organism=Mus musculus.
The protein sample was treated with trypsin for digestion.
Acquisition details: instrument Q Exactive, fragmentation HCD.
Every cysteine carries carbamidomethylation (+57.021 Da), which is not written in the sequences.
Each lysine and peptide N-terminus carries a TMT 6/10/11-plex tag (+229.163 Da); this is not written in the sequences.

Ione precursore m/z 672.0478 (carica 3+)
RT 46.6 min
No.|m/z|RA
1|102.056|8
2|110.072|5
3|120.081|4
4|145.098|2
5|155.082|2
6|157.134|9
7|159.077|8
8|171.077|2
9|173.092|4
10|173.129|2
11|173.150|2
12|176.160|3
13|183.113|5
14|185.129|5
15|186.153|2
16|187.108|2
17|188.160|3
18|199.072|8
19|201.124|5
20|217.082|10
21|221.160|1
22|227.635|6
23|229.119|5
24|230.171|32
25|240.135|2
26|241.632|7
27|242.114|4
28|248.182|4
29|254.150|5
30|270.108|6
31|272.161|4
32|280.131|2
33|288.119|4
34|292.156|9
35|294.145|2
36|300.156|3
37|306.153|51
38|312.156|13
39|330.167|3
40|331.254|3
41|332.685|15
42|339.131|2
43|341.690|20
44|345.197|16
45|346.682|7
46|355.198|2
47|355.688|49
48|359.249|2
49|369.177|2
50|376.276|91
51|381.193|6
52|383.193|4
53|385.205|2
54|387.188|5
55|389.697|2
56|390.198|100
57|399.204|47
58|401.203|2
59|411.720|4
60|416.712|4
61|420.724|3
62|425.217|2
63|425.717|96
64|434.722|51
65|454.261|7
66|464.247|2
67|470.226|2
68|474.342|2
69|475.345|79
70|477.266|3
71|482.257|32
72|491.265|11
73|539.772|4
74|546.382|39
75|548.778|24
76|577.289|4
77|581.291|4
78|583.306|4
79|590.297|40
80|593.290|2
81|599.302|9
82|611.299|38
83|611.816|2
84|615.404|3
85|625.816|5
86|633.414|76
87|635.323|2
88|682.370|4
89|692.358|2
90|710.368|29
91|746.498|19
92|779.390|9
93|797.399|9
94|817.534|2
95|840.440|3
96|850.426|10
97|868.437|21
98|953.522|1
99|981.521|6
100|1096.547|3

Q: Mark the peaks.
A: 390.198 b5-H2O++; 425.717 b6-H2O++; 376.276 y1; 475.345 y2; 633.414 y4; 306.153 b3++; 434.722 b6++; 355.688 b4++; 399.204 b5++; 590.297 b9-H2O++; 546.382 y3; 611.299 b3; 482.257 b2; 230.171 tag ion; 710.368 b4; 548.778 b8++; 868.437 b6; 746.498 y5; 345.197 b1; 312.156 int LDT-H2O; 491.265 b7++; 850.426 b6-H2O; 217.082 int DT; 157.134 int AL-CO; 797.399 b5; 779.390 b5-H2O; 599.302 b9++; 199.072 int DT-H2O; 159.077 int SA; 102.056 imm E; 346.682 b4-H2O++; 241.632 b2++; 454.261 a2; 981.521 b7; 270.108 int DTA-H2O; 625.816 b10-H2O++; 229.119 int EV; 387.188 int EVSA; 201.124 int IS; 254.150 int SAL-H2O; 183.113 int IS-H2O; 110.072 imm H; 185.129 int AL; 288.119 int DTA; 539.772 b8-H2O++; 272.161 int SAL; 583.306 a3; 173.092 int TA; 682.370 a4; 615.404 y4-H2O; 330.167 int LDT; 840.440 a6; 300.156 int ALD; 1096.547 b8; 817.534 y6; 173.129 int IS-CO; 692.358 b4-H2O; 359.249 y1-NH3; 145.098 int TA-CO; 593.290 b3-H2O; 464.247 b2-H2O; 187.108 int VS; 401.203 int ALDT; 155.082 int TA-H2O; 953.522 a7

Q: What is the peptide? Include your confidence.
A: {"DHEVSALDTAISAVK": "99%"}